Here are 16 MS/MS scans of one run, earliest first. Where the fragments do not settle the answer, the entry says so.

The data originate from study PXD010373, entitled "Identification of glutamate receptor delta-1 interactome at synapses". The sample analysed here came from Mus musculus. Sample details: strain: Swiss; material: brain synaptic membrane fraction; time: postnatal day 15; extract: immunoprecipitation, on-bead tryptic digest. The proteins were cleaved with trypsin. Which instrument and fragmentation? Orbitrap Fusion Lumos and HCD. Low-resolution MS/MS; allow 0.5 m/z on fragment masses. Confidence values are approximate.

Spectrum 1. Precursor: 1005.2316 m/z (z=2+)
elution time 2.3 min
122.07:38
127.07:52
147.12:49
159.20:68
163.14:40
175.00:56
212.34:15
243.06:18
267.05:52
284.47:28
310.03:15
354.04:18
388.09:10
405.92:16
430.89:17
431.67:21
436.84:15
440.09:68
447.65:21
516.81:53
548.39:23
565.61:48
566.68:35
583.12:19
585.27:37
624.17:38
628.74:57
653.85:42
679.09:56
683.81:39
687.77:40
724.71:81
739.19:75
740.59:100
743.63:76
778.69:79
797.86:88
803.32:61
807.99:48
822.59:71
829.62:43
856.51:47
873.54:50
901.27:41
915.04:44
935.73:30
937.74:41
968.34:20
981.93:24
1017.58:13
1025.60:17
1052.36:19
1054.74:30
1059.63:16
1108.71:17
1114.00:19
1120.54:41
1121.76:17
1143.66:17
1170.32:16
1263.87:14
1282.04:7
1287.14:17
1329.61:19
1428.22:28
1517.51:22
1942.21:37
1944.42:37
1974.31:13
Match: unassigned

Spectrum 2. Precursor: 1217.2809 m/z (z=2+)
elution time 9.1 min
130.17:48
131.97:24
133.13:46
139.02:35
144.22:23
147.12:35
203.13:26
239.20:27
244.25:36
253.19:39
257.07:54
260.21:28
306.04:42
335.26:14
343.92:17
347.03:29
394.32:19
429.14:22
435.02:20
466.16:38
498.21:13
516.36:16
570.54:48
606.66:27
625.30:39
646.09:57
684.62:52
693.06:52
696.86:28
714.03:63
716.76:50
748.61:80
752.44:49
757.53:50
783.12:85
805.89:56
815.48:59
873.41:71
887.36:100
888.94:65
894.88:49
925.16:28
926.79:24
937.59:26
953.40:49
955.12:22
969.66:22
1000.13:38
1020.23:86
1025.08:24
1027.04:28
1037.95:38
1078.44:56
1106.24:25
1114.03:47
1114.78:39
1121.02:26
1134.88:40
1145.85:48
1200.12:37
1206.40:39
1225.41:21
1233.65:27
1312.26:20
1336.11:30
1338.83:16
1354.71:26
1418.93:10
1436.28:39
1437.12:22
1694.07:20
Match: unidentified

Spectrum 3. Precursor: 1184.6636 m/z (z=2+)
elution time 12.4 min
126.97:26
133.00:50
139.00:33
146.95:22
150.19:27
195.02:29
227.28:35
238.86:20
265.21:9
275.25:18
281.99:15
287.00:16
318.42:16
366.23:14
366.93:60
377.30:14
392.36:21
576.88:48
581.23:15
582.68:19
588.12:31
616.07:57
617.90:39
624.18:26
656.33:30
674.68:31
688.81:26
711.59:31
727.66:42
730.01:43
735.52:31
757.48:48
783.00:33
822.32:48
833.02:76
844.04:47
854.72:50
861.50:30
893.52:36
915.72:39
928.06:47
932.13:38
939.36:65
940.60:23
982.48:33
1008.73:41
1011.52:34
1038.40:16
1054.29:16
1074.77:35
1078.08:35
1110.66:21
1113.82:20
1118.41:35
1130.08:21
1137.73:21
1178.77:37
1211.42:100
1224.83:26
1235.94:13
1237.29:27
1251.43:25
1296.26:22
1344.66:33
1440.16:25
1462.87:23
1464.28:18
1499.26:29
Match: none found

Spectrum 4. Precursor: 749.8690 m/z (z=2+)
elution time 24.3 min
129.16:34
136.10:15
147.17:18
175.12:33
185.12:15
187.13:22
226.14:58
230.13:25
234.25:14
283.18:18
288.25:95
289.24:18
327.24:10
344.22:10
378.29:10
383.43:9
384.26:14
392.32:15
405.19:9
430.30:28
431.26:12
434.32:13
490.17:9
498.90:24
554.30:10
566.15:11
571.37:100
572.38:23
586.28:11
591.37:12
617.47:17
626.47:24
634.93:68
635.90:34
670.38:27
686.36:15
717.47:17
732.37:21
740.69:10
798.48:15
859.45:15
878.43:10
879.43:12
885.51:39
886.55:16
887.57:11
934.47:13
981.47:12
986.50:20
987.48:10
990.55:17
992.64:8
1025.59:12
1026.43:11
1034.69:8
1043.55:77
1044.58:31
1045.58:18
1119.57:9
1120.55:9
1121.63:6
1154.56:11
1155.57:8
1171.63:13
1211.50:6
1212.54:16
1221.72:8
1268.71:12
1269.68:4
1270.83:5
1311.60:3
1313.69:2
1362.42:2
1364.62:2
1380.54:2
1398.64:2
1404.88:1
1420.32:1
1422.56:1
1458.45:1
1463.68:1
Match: none found

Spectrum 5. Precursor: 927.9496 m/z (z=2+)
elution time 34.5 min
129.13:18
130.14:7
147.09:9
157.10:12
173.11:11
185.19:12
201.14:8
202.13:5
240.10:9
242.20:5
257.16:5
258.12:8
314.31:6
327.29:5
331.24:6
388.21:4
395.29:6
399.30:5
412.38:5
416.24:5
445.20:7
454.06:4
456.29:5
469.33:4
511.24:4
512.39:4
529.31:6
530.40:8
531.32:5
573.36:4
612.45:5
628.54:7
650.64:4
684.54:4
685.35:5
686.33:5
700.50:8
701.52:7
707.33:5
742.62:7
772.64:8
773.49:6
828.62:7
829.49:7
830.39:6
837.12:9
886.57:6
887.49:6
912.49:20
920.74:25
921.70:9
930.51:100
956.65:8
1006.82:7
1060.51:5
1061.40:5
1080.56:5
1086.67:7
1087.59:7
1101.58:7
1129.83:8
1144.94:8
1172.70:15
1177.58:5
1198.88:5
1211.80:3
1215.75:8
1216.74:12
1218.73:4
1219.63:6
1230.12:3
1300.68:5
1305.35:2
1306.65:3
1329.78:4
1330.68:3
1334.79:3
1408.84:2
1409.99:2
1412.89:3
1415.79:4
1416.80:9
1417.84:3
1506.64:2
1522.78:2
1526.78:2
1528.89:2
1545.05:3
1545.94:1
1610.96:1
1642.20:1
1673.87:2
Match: no confident match

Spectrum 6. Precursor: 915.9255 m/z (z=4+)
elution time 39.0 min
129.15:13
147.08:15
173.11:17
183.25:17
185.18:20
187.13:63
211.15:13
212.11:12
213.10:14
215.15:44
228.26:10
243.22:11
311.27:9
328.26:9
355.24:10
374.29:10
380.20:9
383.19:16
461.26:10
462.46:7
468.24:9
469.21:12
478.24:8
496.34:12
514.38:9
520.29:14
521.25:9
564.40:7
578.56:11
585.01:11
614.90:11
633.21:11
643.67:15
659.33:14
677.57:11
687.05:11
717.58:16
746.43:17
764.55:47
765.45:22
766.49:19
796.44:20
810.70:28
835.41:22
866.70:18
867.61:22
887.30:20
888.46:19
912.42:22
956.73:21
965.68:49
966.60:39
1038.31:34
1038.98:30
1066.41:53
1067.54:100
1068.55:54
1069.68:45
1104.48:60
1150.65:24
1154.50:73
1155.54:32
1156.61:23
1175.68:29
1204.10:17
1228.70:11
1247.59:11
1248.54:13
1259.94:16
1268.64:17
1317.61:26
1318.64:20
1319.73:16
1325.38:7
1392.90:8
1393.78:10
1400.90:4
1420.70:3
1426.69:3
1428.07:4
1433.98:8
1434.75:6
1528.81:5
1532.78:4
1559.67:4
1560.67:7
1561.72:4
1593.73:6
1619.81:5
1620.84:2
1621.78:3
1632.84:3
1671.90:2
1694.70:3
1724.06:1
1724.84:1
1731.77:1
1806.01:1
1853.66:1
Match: unidentified

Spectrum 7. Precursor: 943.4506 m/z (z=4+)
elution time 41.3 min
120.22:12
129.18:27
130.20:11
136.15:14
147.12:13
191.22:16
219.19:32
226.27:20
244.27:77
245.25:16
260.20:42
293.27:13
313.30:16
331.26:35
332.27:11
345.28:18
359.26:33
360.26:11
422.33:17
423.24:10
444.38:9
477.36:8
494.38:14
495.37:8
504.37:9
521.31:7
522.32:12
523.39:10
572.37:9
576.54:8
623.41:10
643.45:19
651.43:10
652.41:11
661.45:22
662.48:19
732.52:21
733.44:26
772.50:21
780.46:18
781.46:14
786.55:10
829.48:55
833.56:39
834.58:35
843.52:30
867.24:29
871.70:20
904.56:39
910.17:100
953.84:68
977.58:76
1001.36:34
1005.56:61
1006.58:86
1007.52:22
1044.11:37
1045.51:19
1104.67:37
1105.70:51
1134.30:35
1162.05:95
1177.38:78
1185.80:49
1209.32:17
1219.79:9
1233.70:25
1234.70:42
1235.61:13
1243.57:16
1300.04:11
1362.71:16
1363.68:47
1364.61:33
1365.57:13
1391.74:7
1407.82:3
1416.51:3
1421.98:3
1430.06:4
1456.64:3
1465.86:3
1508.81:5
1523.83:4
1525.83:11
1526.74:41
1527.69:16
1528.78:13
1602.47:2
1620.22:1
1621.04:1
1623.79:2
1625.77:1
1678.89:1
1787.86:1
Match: not identified

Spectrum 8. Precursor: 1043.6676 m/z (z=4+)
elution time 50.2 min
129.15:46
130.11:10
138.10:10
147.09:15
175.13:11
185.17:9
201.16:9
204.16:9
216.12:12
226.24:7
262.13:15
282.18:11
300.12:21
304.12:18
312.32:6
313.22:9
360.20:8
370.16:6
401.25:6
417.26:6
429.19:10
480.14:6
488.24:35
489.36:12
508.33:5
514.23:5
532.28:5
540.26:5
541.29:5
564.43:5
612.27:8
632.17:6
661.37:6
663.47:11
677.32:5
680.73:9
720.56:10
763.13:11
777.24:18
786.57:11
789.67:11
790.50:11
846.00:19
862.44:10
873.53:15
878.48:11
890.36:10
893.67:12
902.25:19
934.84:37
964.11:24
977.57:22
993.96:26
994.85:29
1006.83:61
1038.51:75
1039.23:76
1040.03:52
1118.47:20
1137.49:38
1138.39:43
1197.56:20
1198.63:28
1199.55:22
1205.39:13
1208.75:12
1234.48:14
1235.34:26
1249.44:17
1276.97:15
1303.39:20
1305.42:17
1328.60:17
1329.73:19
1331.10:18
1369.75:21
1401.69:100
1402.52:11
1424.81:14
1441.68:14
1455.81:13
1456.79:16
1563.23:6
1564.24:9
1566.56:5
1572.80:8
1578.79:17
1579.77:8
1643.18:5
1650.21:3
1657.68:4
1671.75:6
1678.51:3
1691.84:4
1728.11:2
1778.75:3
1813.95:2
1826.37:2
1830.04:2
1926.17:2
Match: unknown

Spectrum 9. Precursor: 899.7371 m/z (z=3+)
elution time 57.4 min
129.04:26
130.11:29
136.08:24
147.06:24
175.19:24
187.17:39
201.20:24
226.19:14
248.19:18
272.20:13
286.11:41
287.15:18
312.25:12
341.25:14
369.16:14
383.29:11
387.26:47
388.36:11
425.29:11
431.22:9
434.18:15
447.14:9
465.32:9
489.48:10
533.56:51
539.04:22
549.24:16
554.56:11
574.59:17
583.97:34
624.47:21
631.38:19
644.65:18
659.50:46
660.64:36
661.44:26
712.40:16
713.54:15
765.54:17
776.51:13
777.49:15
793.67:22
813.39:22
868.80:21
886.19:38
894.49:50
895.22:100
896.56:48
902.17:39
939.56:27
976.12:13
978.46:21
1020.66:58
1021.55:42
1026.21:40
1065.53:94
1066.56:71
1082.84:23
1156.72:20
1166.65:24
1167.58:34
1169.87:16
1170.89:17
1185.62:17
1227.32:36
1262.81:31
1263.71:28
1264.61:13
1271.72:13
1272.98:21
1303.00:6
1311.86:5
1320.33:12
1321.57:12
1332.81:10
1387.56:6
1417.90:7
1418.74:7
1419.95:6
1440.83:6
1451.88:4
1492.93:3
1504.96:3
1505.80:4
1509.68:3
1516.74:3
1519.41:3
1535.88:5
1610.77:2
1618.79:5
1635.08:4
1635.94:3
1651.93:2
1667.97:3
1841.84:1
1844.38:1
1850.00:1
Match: no reliable match

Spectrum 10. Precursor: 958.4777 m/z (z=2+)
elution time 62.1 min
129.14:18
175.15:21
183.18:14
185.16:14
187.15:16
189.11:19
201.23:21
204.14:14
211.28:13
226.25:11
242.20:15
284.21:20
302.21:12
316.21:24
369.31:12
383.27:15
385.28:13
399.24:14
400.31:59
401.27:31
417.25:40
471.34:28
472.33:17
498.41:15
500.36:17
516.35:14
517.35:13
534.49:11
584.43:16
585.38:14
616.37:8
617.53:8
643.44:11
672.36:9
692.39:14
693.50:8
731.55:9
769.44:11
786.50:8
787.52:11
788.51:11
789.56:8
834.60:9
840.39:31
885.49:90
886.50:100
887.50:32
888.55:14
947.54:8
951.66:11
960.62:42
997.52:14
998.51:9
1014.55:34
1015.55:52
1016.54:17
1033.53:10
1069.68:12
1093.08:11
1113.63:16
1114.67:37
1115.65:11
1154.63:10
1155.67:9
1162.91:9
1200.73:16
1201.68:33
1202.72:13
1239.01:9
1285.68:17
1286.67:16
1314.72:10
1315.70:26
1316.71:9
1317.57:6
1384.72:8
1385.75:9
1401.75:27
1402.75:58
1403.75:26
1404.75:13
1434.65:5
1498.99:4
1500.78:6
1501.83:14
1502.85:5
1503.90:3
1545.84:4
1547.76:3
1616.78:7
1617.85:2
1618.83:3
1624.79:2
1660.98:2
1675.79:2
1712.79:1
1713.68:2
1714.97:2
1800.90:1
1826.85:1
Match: unknown

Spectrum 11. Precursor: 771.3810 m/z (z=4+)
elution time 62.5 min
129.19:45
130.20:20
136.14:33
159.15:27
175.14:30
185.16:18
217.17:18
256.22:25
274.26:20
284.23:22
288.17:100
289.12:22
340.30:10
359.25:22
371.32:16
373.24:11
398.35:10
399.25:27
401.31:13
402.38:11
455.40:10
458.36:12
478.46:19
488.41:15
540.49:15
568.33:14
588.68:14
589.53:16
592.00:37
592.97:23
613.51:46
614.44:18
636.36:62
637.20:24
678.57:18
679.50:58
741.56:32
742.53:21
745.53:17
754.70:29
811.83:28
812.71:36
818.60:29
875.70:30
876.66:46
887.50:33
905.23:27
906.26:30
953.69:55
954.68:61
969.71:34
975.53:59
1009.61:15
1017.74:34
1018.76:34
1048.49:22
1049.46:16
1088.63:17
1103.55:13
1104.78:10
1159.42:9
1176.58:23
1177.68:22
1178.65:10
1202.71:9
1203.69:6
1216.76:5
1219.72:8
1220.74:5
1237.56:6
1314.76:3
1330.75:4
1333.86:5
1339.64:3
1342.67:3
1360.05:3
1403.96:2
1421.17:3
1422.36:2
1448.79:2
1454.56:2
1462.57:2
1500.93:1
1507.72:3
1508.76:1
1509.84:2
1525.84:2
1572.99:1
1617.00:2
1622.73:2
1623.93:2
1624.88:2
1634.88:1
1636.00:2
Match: none found

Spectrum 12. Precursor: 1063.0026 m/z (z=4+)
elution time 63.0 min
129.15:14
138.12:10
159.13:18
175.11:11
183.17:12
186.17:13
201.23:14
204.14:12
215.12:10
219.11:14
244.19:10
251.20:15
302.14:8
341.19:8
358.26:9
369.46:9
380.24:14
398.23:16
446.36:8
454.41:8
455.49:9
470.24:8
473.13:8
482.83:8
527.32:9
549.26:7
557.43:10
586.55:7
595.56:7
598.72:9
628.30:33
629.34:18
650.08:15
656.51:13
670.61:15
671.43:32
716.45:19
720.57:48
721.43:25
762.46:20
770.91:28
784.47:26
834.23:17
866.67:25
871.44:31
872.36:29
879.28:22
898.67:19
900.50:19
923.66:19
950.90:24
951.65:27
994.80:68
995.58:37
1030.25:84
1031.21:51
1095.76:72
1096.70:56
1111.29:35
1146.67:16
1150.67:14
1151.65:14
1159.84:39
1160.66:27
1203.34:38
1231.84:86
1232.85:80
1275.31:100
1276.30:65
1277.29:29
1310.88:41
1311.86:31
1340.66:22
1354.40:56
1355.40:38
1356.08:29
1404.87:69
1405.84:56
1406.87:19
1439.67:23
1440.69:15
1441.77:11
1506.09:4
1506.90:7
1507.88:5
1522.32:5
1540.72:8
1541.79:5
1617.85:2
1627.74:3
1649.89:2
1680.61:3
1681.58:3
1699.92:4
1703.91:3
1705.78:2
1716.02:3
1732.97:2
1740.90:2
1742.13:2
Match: none found

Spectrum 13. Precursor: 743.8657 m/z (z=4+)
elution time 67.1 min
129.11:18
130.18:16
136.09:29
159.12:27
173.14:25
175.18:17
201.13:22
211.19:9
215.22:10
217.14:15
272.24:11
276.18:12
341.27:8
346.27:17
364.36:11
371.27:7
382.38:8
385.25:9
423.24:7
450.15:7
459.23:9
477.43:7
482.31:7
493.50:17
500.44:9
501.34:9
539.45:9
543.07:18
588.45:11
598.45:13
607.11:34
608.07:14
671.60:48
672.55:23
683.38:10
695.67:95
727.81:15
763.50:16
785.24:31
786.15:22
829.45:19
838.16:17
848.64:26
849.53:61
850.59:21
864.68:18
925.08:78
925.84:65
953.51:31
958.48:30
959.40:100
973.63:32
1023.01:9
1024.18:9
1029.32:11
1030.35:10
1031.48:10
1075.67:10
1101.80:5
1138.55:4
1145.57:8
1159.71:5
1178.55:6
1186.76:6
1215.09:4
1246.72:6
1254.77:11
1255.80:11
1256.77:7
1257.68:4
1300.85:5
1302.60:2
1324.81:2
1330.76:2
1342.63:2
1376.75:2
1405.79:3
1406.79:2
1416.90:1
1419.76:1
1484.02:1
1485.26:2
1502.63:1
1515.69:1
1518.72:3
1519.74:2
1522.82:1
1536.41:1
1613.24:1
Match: not identified

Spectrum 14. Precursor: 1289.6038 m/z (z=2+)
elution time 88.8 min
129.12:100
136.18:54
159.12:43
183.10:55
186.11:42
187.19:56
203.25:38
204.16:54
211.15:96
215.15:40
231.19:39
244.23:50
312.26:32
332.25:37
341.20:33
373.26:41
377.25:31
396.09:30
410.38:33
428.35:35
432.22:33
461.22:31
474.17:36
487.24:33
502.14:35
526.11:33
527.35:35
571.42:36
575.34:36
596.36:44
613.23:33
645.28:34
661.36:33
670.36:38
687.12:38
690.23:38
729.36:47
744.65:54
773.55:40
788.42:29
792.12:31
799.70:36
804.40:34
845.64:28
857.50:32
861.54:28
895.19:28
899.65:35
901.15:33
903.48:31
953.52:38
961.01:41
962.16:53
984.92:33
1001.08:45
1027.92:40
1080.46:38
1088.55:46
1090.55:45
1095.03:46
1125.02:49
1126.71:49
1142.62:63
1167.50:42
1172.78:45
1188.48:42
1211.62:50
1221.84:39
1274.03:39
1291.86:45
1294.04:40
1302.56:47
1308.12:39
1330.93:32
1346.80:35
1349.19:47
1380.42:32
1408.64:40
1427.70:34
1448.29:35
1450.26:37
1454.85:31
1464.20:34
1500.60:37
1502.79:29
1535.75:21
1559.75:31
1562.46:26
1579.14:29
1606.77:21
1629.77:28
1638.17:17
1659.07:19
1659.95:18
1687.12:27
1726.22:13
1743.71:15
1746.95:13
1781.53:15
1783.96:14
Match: unidentified

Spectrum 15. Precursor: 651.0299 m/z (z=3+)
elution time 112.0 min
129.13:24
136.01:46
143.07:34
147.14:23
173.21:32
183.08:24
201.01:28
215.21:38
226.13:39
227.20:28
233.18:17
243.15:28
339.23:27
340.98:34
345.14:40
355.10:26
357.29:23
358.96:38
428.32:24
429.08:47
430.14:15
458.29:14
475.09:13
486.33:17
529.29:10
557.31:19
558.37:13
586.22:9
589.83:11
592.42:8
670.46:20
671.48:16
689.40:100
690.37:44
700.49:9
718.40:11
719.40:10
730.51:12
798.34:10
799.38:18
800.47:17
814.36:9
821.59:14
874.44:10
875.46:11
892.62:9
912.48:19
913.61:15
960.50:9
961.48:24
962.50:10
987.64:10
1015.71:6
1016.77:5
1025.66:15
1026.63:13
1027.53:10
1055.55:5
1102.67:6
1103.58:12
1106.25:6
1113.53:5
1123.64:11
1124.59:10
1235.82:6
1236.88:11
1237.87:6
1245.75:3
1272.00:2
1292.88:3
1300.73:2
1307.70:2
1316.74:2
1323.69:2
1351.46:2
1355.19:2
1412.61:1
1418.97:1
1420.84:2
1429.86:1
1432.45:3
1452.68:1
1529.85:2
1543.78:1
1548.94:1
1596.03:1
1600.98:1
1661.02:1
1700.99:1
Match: GLMTLQALYGTIPQIFGK (0.70)
Interpreted peaks: {"y1": 147.14, "y5": 592.42, "y6": 689.40, "y6 2+": 345.14, "y9": 960.50, "y10": 1123.64, "y11": 1236.88, "y12": 1307.70, "y13 2+": 718.40, "y14": 1548.94, "b15": 1600.98, "b16 2+": 874.44, "y1-H2O": 129.13, "b12-NH3": 1245.75, "a2": 143.07, "imm. Y": 136.01, "y6 isotope": 690.37, "y10 isotope": 1124.59, "y11 isotope": 1237.87}

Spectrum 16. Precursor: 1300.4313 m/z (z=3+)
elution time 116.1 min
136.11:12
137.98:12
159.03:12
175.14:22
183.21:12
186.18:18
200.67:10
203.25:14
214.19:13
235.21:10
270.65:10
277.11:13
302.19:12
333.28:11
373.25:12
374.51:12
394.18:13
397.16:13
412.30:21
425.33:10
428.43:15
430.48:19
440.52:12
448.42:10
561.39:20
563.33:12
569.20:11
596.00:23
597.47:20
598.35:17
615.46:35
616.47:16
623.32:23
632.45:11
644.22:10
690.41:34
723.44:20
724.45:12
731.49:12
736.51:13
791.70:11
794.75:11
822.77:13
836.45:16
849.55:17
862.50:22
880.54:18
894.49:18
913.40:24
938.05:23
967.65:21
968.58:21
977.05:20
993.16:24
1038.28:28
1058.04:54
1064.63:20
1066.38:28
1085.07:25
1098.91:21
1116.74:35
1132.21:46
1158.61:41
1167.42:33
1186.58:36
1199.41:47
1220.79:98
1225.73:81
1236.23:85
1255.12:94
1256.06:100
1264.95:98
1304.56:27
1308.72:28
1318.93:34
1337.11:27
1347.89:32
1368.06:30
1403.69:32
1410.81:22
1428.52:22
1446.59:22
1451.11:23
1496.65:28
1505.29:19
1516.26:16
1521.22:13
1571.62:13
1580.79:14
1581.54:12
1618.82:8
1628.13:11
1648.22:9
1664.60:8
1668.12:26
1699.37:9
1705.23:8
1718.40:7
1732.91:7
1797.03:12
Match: unidentified